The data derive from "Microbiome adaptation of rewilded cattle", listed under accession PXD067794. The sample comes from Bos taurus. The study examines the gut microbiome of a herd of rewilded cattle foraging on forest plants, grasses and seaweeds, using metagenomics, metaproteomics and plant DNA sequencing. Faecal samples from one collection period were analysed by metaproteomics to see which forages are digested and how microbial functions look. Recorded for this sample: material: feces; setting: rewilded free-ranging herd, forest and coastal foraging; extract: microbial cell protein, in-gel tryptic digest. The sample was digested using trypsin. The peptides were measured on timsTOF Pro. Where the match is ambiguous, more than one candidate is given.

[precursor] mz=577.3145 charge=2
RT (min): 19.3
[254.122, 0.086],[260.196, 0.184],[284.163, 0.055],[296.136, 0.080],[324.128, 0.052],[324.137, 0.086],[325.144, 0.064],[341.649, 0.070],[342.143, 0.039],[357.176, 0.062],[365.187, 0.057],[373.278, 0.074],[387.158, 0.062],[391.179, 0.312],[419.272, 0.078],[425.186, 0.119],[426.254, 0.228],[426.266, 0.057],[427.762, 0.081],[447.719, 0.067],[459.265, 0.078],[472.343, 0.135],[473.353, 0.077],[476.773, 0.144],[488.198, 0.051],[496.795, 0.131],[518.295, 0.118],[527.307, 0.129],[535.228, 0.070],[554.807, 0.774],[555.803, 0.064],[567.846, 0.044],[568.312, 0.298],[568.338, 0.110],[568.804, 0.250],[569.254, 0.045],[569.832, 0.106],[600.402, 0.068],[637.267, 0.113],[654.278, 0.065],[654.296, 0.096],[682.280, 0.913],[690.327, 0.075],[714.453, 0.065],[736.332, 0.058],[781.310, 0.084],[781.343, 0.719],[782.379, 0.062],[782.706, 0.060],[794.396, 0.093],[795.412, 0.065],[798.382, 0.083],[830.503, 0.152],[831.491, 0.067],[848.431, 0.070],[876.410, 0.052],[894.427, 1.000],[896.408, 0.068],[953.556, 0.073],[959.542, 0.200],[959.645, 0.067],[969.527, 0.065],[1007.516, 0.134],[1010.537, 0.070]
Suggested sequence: (cam)-HETQEVLIK - weak / H(cam)ETQEVLIK - very weak
Same sequence; the site is what is uncertain.
Labelled peaks for the first candidate: y(2) (260.196), a(2) (296.136), b(2) (324.128), b(5) 2+ (341.649), internal QEV (357.176), y(3) (373.278), b(6) 2+ (391.179), b(3) (425.186), b(7) 2+ (447.719), y(4) (472.343), internal ETQE (488.198), b(4)-H2O (535.228), p-H2O 2+ (568.312), p-NH3 2+ (568.804), b(5) (682.280), b(6) (781.343), y(7) (830.503), b(7)-H2O (876.410), b(7) (894.427), y(8) (959.542), b(8) (1007.516)